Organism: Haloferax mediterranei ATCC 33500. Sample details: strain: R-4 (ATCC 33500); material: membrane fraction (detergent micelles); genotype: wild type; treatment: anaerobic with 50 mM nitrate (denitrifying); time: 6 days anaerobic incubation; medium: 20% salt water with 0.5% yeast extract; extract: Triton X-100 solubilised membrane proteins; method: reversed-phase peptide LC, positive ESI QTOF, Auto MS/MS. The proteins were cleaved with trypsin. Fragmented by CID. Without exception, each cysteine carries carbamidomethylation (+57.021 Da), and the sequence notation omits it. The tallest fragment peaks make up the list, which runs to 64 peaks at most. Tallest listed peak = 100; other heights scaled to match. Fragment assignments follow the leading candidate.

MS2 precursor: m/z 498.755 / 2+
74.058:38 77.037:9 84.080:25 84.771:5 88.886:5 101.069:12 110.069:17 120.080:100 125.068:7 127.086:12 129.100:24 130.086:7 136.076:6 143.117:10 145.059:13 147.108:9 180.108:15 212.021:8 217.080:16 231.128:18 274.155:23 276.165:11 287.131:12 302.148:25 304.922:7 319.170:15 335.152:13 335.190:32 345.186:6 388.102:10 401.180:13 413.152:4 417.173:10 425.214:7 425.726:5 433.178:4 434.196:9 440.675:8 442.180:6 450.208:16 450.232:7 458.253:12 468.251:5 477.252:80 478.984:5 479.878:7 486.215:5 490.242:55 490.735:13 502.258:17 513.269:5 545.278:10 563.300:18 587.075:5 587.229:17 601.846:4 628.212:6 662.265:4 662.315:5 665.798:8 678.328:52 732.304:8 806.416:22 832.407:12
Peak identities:
335.19  y3 +STK
450.21  y4 +D
563.30  y5 +L
678.33  y6 +D
425.21  y7(2+) +K[+43.0058]
319.17  b2 +FK[+43.0058]
434.20  b3 +D
662.32  b5 +LD
129.10  y1-H2O
130.09  y1-NH3
231.13  y2-NH3
545.28  y5-H2O
832.41  y7-NH3
302.15  b2-NH3
417.17  b3-NH3
732.30  b6-NH3
490.24  prec-NH3(2+)
84.08  imm. K-NH3
120.08  imm. F
Interpretation: FK[+43.0058]DLDSTK
Chance of being right: 0.70
Other possibilities: [+43.0058]-FKDLDSTK (confidence 0.15)
Positional isomers that this scan does not fully resolve.
Measured neutral mass: 995.495 Da